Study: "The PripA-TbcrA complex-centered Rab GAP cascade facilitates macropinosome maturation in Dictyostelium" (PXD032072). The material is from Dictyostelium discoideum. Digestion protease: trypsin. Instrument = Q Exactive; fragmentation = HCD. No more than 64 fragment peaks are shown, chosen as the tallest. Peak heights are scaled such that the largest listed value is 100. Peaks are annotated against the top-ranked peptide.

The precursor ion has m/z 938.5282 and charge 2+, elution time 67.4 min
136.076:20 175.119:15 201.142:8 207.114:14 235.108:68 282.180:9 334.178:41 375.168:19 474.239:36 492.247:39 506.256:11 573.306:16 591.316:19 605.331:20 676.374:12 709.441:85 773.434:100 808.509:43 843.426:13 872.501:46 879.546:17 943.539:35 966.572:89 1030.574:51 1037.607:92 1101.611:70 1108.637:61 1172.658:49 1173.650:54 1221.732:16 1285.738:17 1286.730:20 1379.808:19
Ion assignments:
Y immonium 136.08
y1 175.12
a2 207.11
b2 235.11
int. PAL 282.18
b3 334.18
b6-H2O 573.31
b6 591.32
y6 676.37
y7-CH4SO 709.44
y7 773.43
y8-CH4SO 808.51
y8 872.50
y9-CH4SO 879.55
y9 943.54
y10-CH4SO 966.57
y10 1030.57
y11-CH4SO 1037.61
y11 1101.61
y12 1172.66
y13-CH4SO 1221.73
y13 1285.74
y15-CH4SO 1379.81
Likeliest peptide: YAVVSALAASAVPALVM(+15.99)AR
ID confidence: high
Not ruled out: n/a
Modified residues: oxidation on M17
Elemental formula: C84H142N22O24S
Mass error: +6.9 ppm
Cleavages seen: 11 of 18
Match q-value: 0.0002
From protein: Large ribosomal subunit protein uL4 (rpl4, Q54Z69)
Residues: 120-138
Organism: Dictyostelium discoideum
Precursor neutral mass: 1875.042 Da